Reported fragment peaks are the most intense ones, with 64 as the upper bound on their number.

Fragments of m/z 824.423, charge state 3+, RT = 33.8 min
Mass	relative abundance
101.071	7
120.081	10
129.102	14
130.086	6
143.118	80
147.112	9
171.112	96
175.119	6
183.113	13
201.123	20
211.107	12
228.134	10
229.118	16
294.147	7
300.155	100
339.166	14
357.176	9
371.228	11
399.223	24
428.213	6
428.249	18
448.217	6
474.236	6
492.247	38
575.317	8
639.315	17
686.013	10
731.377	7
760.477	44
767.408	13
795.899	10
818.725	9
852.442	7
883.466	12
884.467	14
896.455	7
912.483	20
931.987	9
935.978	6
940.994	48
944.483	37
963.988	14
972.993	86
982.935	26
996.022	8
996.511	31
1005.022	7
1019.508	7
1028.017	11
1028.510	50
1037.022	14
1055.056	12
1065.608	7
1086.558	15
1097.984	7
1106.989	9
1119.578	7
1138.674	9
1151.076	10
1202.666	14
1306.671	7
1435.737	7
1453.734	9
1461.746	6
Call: AVEVQGPSLESGDHGKIKFPTM[+15.9949]K
Chance of being right: 99%
Also possible: -
Mods: oxidation on M22
Elemental formula: C108H175N29O35S
Backbone bonds with an ion: 15 of 22
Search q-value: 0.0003
Source protein: Neuroblast differentiation-associated protein AHNAK (AHNAK, Q09666)
Species: Homo sapiens
Measured neutral mass: 2470.247 Da
Order not shown by the fragments: A1-V2, P7-S8, S11-D13, G15-I17, P20-T21
What each peak is:
- 101.071: imm Q
- 120.081: imm F
- 129.102: y1-H2O
- 130.086: y1-NH3
- 143.118: a2
- 147.112: y1
- 171.112: b2
- 183.113: internal SL-H2O
- 201.123: internal SL
- 211.107: internal VE-H2O
- 228.134: internal VQ
- 229.118: internal VE
- 294.147: y2
- 300.155: b3
- 339.166: internal EVQ-H2O
- 357.176: internal EVQ
- 371.228: a4
- 399.223: b4
- 428.249: y4-CH4SO
- 474.236: y4-H2O
- 492.247: y4
- 575.317: y5-CH4SO
- 639.315: y5
- 731.377: y13++
- 767.408: y6
- 795.899: y14++
- 852.442: y15++
- 912.483: y17-CH4SO++
- 940.994: y18-CH4SO++
- 944.483: y17++
- 963.988: y18-H2O++
- 972.993: y18++
- 1005.022: y19-CH4SO++
- 1028.017: y19-H2O++
- 1028.510: y19-NH3++
- 1037.022: y19++
- 1065.608: y9
- 1086.558: y20++
- 1138.674: y10-CH4SO
- 1151.076: y21++
- 1202.666: y10
- 1461.746: y13

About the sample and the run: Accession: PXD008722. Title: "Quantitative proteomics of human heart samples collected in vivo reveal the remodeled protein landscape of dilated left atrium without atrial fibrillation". The sample under study is from Homo sapiens. Sample conditions: material: right atrium biopsy; clinical group: mitral valve regurgitation; fraction: 12. Proteins were cut into peptides with trypsin. Recorded with HCD fragmentation (instrument: Q Exactive).